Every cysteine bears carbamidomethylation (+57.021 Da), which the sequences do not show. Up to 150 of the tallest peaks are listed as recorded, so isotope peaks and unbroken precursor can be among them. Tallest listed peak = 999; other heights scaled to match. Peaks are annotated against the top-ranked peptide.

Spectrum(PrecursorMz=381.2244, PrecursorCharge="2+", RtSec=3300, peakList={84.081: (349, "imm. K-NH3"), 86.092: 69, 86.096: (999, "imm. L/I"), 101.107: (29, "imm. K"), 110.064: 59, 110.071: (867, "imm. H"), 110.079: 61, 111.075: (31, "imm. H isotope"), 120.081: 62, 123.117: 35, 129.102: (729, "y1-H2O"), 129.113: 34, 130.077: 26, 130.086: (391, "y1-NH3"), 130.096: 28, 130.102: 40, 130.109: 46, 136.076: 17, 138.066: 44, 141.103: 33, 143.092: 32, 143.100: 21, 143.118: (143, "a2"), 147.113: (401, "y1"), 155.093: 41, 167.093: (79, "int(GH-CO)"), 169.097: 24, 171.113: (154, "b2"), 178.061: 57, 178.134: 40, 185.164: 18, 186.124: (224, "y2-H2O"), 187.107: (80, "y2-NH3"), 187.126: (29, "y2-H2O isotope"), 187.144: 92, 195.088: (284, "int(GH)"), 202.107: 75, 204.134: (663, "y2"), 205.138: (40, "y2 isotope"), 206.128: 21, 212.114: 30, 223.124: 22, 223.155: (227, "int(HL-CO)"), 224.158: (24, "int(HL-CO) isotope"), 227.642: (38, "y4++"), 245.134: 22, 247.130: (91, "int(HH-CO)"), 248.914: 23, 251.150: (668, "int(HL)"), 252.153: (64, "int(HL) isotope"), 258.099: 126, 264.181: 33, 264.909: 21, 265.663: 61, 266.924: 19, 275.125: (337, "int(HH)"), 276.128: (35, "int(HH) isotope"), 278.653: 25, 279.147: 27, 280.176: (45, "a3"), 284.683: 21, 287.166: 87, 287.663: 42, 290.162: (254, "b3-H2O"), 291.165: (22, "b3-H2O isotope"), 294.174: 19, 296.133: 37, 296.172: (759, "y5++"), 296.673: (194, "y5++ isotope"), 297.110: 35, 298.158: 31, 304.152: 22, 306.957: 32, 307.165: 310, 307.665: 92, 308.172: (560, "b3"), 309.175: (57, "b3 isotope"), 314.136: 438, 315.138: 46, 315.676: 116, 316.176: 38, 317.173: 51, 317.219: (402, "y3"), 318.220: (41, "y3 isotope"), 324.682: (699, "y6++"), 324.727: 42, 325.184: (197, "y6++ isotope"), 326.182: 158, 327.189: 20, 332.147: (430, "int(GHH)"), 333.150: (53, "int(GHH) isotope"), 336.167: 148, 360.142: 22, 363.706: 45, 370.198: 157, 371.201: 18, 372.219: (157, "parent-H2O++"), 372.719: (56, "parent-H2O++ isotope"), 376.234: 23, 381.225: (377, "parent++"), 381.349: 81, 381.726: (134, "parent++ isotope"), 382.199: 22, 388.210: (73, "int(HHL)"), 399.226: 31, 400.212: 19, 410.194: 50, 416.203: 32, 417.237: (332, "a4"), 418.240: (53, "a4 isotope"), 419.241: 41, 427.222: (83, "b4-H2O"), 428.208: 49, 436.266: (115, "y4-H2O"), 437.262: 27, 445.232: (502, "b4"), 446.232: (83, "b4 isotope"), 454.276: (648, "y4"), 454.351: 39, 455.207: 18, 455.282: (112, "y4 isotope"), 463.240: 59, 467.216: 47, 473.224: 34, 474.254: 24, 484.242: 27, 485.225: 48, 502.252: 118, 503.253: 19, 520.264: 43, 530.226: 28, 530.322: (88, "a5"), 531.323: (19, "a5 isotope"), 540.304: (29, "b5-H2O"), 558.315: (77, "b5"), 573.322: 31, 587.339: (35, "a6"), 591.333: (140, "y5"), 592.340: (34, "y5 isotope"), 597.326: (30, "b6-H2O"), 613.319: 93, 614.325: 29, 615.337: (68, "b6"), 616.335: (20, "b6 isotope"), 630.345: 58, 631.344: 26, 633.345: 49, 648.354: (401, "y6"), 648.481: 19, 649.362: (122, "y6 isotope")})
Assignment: LGHHLGK (prob. 99%)
Precursor error: -0.2 ppm
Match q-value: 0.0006
Neutral mass: 760.434 Da
Specificity: one end was not made by the enzyme

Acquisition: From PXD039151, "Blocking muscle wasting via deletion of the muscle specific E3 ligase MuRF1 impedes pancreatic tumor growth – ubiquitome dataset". The specimen is from Mus musculus. Sample details: material: tibialis anterior muscle (pooled); extract: diGly (K-ε-GG) ubiquitin remnant peptide enrichment. Digest: trypsin. Note that the data were acquired on Orbitrap Fusion Lumos with HCD fragmentation.